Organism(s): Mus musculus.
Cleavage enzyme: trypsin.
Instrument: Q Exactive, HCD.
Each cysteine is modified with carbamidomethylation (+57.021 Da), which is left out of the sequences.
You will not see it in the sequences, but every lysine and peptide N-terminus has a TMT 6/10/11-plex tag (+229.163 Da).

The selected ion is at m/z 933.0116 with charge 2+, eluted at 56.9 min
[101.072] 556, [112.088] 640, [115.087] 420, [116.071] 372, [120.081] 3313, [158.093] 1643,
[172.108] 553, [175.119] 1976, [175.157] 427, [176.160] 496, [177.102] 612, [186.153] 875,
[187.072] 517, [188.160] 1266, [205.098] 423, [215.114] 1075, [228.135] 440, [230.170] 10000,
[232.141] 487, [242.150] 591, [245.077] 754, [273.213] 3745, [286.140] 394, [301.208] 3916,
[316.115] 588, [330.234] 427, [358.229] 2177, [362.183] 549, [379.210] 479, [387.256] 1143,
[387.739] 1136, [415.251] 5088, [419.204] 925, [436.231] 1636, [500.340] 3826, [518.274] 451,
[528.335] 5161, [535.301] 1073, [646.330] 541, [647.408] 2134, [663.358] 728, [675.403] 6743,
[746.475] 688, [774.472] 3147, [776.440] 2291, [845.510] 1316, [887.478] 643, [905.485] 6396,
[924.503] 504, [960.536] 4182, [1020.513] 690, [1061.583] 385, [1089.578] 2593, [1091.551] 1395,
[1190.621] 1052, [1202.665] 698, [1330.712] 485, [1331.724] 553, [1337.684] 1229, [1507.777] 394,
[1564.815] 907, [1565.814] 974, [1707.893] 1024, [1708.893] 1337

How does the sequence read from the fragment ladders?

The precursor ion (m/z 933.0116, charge 2+) has a neutral mass of 1864.009 Da.

y series, read from the C-terminus, beginning at water plus a proton (19.018):
y1 175.119: +156.101 = R
y2 232.141: +57.022 = G
y3 379.210: +147.069 = F
y4 436.231: +57.021 = G
y5 535.301: +99.070 = V
y6 663.358: +128.057 = Q
y7 776.440: +113.082 = L/I
y8 905.485: +129.045 = E
y9 1020.513: +115.028 = D
y10 1091.551: +71.038 = A
y11 1190.621: +99.070 = V
y12 1337.684: +147.063 = F
y? 1564.815: +227.131 = a gap that could be A + R, or L/I + N, or Q + V
Last y ion to MH+: 300.20 = A with the terminal +229.16

b-ion series, N-terminus onward, starting at 1.007 (a proton):
b1 301.208: +300.201 = A with the terminal +229.16
b2 358.229: +57.021 = G
b3 415.251: +57.022 = G
b4 528.335: +113.084 = L/I
b5 675.403: +147.068 = F
b6 774.472: +99.069 = V
b7 845.510: +71.038 = A
b8 960.536: +115.026 = D
b9 1089.578: +129.042 = E
b10 1202.665: +113.087 = L/I
b11 1330.712: +128.047 = Q

The peptide comes out as AGGLFVADEIQVGFGR, calculated mass 1864.005 Da. The mass differences alone cannot distinguish L from I.

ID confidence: 99%
Marked peaks: 230.170 intact tag | 675.403 b5 | 905.485 y8 | 528.335 b4 | 415.251 b3 | 960.536 b8 | 301.208 b1 | 500.340 a4 | 273.213 a1 | 120.081 Imm-F | 774.472 b6 | 1089.578 b9 | 776.440 y7 | 358.229 b2 | 647.408 a5 | 175.119 y1 | 158.093 y1-NH3 | 436.231 y4 | 1091.551 y10 | 845.510 b7 | 1337.684 y12 | 387.256 a3 | 215.114 y2-NH3 | 535.301 y5 | 1190.621 y11 | 1565.814 y15 isotope | 419.204 y4-NH3 | 1564.815 y15 | 245.077 int(DE) | 663.358 y6 | 1202.665 b10 | 1020.513 y9 | 746.475 a6 | 887.478 y8-H2O | 112.088 Imm-R-NH3 | 177.102 int(GF-CO) | 242.150 int(IQ) | 316.115 int(ADE) | 101.072 Imm-Q | 1331.724 b11 isotope | 362.183 y3-NH3 | 646.330 y6-NH3 | 187.072 int(AD) | 924.503 prec-NH3^2 | 232.141 y2 | 1330.712 b11 | 379.210 y3 | 518.274 y5-NH3 | 228.135 int(QV) | 330.234 a2 | 205.098 int(GF) | 286.140 int(VAD) | 1061.583 a9